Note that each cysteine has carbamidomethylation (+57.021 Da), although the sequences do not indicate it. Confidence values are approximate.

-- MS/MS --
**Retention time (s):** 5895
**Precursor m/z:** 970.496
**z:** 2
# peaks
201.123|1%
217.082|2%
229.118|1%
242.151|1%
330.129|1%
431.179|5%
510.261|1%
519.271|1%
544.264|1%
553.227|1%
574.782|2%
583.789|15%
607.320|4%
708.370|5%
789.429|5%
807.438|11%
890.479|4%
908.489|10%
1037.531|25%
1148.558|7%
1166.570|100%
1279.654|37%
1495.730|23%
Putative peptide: LQVEHTVTEEITDVDLV
Confidence: confident, 99%
Molecular formula: C84H138N20O32; Share of listed intensity explained: 99%; Bond coverage: 9 of 16; Species: Homo sapiens; Precursor neutral mass: 1938.977 Da; Cleavage: one end was not made by the enzyme
Peak identities:
201.123	TV internal
217.082	TD internal
229.118	VE internal
242.151	b2
330.129	DVD internal
431.179	TDVD internal
510.261	b9-H2O(2+)
519.271	b9(2+)
574.782	b10-H2O(2+)
583.789	b10(2+)
607.320	b5
708.370	b6
789.429	b7-H2O
807.438	b7
890.479	b8-H2O
908.489	b8
1037.531	b9
1148.558	b10-H2O
1166.570	b10
1279.654	b11
1495.730	b13

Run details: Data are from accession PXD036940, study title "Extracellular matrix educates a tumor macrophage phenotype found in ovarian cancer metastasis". Derived from Homo sapiens. The sample: clinical group: ovarian cancer metastasis; extract: ECM enrichment, urea solubilization, trypsin digest. The proteins were cleaved with trypsin. Note that the instrument was Q Exactive.